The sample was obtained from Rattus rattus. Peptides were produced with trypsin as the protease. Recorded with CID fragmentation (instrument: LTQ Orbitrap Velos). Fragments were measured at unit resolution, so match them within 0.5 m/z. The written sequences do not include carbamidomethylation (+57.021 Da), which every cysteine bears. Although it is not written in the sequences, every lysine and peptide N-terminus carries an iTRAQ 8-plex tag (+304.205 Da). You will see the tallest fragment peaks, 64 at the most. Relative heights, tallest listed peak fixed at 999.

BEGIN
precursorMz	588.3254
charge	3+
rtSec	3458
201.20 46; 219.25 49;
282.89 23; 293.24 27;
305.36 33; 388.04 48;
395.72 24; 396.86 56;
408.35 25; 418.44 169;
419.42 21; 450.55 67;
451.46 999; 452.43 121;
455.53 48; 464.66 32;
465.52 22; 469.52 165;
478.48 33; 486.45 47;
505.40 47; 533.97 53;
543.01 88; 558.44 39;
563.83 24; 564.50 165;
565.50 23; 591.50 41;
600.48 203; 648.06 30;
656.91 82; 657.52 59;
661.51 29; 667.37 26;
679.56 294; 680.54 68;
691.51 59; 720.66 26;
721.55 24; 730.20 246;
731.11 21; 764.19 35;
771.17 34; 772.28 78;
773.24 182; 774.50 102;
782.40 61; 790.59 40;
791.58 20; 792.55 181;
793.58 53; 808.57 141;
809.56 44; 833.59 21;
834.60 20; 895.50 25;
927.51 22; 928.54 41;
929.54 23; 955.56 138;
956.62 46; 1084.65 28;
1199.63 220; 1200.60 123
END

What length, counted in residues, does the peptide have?
Its length is 10 residues.

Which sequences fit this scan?
- LSADTYEDLK | very strong

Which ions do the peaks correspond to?
y1 = 451.46, y3 = 679.56, b8 = 1199.63, b8^2 = 600.48, b5 = 792.55, b1 = 418.44, y2 = 564.50, b6-H2O^2 = 469.52, y4 = 808.57, b6 = 955.56, b8 iso1 = 1200.60, y1 iso1 = 452.43, b5-H2O = 774.50, b7^2 = 543.01, b9^2 = 656.91, y3 iso1 = 680.54, b4 = 691.51, b5^2 = 396.86, b5 iso1 = 793.58, y5^2 = 486.45, b2 = 505.40, b6 iso1 = 956.62, y4 iso1 = 809.56, y4-H2O = 790.59, b3-H2O = 558.44, y3-H2O = 661.51, b7 = 1084.65, y2^2 = 282.89, y2 iso1 = 565.50, b1 iso1 = 419.42

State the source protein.
C-Maf-inducing protein (Cmip, A0A0G2JYB9, Rattus norvegicus), residues 747 to 756.

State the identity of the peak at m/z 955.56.
That peak, m/z 955.56, is b6: the first 6 residues (LSADTY), charge 1+.